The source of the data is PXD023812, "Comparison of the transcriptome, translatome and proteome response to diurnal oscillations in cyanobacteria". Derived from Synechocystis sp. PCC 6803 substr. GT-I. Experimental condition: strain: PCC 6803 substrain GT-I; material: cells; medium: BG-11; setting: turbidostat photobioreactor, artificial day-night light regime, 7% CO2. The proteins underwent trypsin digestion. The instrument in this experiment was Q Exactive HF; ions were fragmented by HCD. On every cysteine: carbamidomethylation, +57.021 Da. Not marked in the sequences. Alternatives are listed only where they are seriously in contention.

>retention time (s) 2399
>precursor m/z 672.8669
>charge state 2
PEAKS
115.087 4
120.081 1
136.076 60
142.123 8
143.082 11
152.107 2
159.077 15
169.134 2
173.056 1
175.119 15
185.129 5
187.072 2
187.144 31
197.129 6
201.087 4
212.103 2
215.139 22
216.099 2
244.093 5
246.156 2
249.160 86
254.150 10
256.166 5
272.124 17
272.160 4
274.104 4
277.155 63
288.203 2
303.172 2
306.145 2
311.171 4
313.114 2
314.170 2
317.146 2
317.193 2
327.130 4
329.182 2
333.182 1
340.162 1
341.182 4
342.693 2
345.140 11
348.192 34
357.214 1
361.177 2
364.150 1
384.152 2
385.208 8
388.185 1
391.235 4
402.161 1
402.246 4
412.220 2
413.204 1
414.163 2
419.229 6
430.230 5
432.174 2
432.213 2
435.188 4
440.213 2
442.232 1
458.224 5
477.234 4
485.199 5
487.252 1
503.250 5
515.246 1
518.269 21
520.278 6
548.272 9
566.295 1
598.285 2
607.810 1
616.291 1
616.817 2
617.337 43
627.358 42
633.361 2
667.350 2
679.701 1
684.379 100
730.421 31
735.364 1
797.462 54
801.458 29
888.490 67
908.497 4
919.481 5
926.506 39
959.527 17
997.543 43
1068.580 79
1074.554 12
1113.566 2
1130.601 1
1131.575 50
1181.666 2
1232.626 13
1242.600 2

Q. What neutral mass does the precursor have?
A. The m/z less the proton mass (1.00728), all multiplied by 2, is 1343.719 Da.

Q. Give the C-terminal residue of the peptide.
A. That is arginine (R).

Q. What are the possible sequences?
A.
1. YLAAELGPQNIR - confident, 99%

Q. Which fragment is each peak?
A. 175.119 = y1+ | 288.203 = y2+ | 402.246 = y3+ | 627.358 = y5+ | 684.379 = y6+ | 342.693 = y6++ | 797.462 = y7+ | 926.506 = y8+ | 997.543 = y9+ | 1068.580 = y10+ | 1181.666 = y11+ | 277.155 = b2+ | 348.192 = b3+ | 419.229 = b4+ | 548.272 = b5+ | 667.350 = y6-NH3+ | 908.497 = y8-H2O+ | 249.160 = a2+ | 391.235 = a4+ | 520.278 = a5+ | 115.087 = int. AA-CO | 143.082 = int. AA | 185.129 = int. LA | 201.087 = int. AE | 256.166 = int. LAA | 272.124 = int. AAE | 314.170 = int. AEL | 340.162 = int. PQN | 385.208 = int. LAAE | 136.076 = immonium Y

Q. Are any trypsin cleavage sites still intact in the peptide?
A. The peptide contains none.

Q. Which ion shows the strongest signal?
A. The signal at m/z 684.379 is annotated y6+: the last 6 residues (GPQNIR), charge 1+.

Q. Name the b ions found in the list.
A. b2, b3, b4 and b5.